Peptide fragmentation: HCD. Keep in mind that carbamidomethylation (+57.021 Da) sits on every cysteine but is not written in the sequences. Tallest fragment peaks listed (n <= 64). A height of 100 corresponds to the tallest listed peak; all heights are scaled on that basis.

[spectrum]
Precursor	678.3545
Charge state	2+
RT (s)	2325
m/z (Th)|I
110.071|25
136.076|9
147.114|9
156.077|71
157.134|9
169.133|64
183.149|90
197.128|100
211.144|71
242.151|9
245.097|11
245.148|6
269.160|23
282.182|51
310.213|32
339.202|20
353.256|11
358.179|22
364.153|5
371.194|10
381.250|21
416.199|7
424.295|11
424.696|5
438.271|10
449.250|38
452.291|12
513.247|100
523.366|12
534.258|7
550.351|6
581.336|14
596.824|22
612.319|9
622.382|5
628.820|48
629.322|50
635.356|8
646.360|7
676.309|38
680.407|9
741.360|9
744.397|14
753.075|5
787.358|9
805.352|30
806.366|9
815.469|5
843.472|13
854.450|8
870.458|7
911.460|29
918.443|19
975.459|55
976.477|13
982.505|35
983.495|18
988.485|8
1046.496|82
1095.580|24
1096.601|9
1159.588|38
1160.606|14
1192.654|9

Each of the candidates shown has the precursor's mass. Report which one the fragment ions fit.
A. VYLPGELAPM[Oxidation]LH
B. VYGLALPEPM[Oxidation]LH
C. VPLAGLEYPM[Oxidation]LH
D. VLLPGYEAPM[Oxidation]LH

It's C: VPLAGLEYPM[Oxidation]LH.

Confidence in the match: confident, 99%
Peak annotations: y1 (156.077), y2 (269.160), y3 (416.199), y4 (513.247), y5 (676.309), y6 (805.352), y7 (918.443), y8 (975.459), y9 (1046.496), y10 (1159.588), y11^2+ (628.820), b2 (197.128), b3 (310.213), b4 (381.250), b5 (438.271), b7 (680.407), b8 (843.472), y4-64 (449.250), y6-64 (741.360), y8-64 (911.460), y9-64 (982.505), y10-64 (1095.580), y11-64^2+ (596.824), a2 (169.133), a4 (353.256), a8 (815.469), PL-28 internal (183.149), PL internal (211.144), LAG internal (242.151), PM[Oxidation] internal (245.097), PLA internal (282.182), PLAG internal (339.202), PM[Oxidation]L internal (358.179), AGLE internal (371.194), H immonium (110.071), Y immonium (136.076), y11^2+ isotope (629.322)